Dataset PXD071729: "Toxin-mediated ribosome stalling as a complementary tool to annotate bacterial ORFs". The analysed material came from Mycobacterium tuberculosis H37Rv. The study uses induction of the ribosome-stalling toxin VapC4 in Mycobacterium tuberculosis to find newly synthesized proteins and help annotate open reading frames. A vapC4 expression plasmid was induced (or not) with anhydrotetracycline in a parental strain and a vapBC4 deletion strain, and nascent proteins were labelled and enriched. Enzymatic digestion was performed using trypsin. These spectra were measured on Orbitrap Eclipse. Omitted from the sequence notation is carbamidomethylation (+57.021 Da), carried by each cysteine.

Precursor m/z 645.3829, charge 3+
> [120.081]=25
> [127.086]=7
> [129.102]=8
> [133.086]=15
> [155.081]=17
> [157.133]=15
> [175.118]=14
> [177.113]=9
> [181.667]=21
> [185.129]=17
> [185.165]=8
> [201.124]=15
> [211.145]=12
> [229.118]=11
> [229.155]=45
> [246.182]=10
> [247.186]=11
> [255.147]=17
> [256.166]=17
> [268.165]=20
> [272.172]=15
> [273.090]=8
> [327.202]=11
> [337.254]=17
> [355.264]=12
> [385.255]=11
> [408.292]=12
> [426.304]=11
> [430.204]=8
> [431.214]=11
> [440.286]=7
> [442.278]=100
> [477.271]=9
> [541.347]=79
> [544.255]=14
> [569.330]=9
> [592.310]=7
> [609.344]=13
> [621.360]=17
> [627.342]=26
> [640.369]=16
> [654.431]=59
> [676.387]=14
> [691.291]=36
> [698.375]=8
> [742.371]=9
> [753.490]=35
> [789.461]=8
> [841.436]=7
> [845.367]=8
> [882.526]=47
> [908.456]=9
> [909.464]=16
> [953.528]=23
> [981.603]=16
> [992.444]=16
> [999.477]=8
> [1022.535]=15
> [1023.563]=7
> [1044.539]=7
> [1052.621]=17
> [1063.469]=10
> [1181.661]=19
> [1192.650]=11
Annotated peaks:
157.133	a2
175.118	y1
185.129	b2
201.124	internal VE-CO
211.145	internal LP
229.118	internal VE
255.147	y2-NH3
256.166	b3
268.165	internal GLP
272.172	y2
327.202	internal AALA
385.255	y3
440.286	b5
442.278	y4
541.347	y5
640.369	b7
654.431	y6
753.490	y7
953.528	b10
981.603	y9
Shortlist:
1. LAALAAELEAVEVIVGLPR (prob. 0.98)
Modified residues: none
Theoretical neutral mass: 1933.1248 Da
Precursor mass error: +1.1 ppm
Bond coverage: 12 of 18
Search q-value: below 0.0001
Source protein: Putative pre-16S rRNA nuclease (Rv2554c, P9WGV7)
Residues: 64-82
Taxon: Mycobacterium tuberculosis
Neutral mass: 1933.127 Da